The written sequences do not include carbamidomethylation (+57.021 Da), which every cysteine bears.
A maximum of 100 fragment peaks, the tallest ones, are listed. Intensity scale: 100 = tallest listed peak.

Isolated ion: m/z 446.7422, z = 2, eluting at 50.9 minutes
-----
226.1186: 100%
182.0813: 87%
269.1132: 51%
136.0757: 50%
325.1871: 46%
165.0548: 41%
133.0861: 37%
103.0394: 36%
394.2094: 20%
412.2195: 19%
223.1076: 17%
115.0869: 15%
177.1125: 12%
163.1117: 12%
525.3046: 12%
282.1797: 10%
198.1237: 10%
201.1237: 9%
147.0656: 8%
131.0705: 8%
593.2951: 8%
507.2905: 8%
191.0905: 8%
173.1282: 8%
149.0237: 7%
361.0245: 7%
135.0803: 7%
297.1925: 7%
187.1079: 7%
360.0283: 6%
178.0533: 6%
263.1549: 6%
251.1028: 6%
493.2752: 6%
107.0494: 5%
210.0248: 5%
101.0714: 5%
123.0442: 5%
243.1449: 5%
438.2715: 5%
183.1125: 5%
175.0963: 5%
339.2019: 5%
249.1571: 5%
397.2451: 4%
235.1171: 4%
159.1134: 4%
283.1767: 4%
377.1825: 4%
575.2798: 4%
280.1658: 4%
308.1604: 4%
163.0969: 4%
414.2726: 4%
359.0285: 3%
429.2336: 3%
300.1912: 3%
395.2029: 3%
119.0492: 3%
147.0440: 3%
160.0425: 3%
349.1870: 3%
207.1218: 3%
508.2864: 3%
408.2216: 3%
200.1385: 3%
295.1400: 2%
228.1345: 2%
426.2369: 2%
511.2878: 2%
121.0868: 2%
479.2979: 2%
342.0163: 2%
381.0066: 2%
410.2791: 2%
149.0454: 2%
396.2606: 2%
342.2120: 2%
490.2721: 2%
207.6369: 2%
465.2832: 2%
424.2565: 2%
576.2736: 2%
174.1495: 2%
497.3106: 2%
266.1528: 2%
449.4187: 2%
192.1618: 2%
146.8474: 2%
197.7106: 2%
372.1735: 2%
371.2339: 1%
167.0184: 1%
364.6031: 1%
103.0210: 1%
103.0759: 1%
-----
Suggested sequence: LSVPQVSY
Certainty: very strong, 98%
Runners-up: none
Calculated monoisotopic mass: 891.4702 Da
Explained intensity: 39%
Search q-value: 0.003
Order not shown by the fragments: L1-S2
Peak annotations: 101.0714 immonium Q; 136.0757 immonium Y; 173.1282 a(2); 182.0813 y(1); 183.1125 b(2)-H2O; 201.1237 b(2); 251.1028 y(2)-H2O; 269.1132 y(2); 282.1797 b(3)-H2O; 300.1912 b(3); 325.1871 int VPQ; 397.2451 b(4); 412.2195 int SVPQ; 424.2565 int VPQV; 497.3106 a(5); 507.2905 b(5)-H2O; 525.3046 b(5); 575.2798 y(5)-H2O; 593.2951 y(5)

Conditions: The digestion used trypsin. Mass spectrometer: Q Exactive. Fragmentation method: HCD.